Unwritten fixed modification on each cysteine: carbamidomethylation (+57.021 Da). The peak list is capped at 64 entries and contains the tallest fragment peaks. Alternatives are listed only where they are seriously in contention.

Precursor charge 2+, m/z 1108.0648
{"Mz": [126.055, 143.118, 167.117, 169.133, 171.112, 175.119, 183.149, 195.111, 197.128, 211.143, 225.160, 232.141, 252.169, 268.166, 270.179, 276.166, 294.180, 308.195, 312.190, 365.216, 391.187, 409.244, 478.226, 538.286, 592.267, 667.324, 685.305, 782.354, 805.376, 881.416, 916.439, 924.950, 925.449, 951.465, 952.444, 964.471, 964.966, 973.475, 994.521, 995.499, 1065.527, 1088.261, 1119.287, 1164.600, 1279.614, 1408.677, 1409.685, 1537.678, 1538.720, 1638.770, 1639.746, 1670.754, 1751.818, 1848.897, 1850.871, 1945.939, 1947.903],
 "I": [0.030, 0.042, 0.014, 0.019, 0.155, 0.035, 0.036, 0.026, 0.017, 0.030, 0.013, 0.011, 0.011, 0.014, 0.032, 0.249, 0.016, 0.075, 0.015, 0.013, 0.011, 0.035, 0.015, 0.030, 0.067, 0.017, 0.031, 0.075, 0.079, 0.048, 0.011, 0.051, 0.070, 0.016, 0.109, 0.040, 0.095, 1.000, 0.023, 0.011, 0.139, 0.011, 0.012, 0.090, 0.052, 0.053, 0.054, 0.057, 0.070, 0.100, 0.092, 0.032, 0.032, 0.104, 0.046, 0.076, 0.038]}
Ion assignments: 143.118 [a2]; 167.117 [internal PP-CO]; 169.133 [internal VP-CO]; 171.112 [b2]; 175.119 [y1]; 183.149 [internal PL-CO]; 195.111 [internal PP]; 197.128 [internal VP]; 211.143 [internal PL]; 252.169 [b3-H2O]; 268.166 [internal AVP]; 270.179 [b3]; 276.166 [y2]; 294.180 [internal VPP]; 308.195 [internal PPL]; 312.190 [internal PLT]; 365.216 [internal AVPP]; 391.187 [y3]; 409.244 [internal PPLT]; 478.226 [y4]; 538.286 [internal PPLTE]; 592.267 [y5]; 667.324 [internal PPLTEE]; 685.305 [internal PLTEED]; 805.376 [y7]; 916.439 [y16-NH3²⁺]; 924.950 [y16²⁺]; 925.449 [y16²⁺ 13C]; 952.444 [y8]; 964.471 [y17-H2O²⁺]; 964.966 [y17-NH3²⁺]; 973.475 [y17²⁺]; 1065.527 [y9]; 1164.600 [y10]; 1279.614 [y11]; 1408.677 [y12]; 1409.685 [y12 13C]; 1638.770 [y14]; 1751.818 [y15]; 1848.897 [y16]; 1945.939 [y17]
Candidate: VAVPPLTEEDVLFNVNSDTR (very strong, 99%)
Share of listed intensity explained: 84%
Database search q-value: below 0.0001
Species: Homo sapiens
Neutral mass: 2214.115 Da
Order taken from the database: V1-A2, T7-E8, N14-V15

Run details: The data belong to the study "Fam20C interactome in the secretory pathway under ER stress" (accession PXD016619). Origin (species): Homo sapiens. Anti-FLAG immunoprecipitation from HepG2 lysates, SDS-PAGE, in-gel trypsin digestion; nano-LC on C18 column, Q Exactive, data-dependent top-20 HCD, positive mode. Sample conditions: strain: HepG2; material: cells; genotype: FLAG-tagged Fam20C overexpression; extract: anti-FLAG immunoprecipitation, in-gel digest. Enzyme used for proteolysis: trypsin. Mass spectrometer: Q Exactive. Fragmentation method: HCD.